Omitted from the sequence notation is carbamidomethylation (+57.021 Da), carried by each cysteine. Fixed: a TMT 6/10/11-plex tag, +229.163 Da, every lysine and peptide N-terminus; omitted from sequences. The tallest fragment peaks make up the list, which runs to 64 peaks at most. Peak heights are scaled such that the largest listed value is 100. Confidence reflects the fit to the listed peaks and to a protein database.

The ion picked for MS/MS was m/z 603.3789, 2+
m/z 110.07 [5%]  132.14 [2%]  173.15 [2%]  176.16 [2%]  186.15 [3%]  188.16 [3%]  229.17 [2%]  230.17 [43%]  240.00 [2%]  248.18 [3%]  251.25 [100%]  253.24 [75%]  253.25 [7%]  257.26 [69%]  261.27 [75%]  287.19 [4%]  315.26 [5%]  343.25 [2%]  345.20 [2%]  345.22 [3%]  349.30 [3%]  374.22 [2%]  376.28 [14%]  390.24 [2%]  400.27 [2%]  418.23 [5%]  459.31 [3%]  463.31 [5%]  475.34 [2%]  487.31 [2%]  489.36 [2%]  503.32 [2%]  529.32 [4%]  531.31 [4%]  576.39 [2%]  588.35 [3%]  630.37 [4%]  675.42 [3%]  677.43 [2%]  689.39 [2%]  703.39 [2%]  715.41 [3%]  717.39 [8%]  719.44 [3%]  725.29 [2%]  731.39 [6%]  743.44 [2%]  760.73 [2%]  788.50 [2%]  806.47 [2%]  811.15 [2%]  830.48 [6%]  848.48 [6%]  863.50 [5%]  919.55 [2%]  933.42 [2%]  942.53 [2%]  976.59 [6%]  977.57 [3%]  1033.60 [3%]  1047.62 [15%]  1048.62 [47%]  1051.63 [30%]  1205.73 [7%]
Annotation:
tag ion: 230.17
a1: 315.26
b1: 343.25
y1: 376.28
b2: 400.27
y2: 463.31
b3: 529.32
y3: 576.39
b4: 630.37
y4: 677.43
b5: 743.44
y5: 806.47
b6: 830.48
y6: 863.50
Candidate sequences:
* LGETLSK	90%
Modified residues: only the fixed ones
Error: -0.0 ppm
Explained intensity: 15%
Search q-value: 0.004
Protein's organism: Mytilus galloprovincialis
Neutral mass: 1204.743 Da
Order taken from the database: none

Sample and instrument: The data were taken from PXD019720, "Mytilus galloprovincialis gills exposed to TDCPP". Source organism: Mytilus galloprovincialis. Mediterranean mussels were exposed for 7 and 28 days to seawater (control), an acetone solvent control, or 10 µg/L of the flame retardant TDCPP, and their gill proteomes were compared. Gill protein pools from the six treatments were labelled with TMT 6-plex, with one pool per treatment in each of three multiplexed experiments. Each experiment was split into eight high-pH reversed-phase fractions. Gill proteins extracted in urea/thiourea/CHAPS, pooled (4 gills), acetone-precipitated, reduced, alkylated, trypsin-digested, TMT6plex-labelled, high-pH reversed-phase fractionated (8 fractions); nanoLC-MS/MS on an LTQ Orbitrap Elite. Experimental condition: run type: fraction series; material: gills; mixed conditions: control, solvent control (acetone) and TDCPP 10 µg/L at 7 and 28 days; extract: high pH reversed-phase peptide fraction; fraction: fraction 5. Enzymatic digestion was performed using trypsin. Mass spectrometer: LTQ Orbitrap Elite.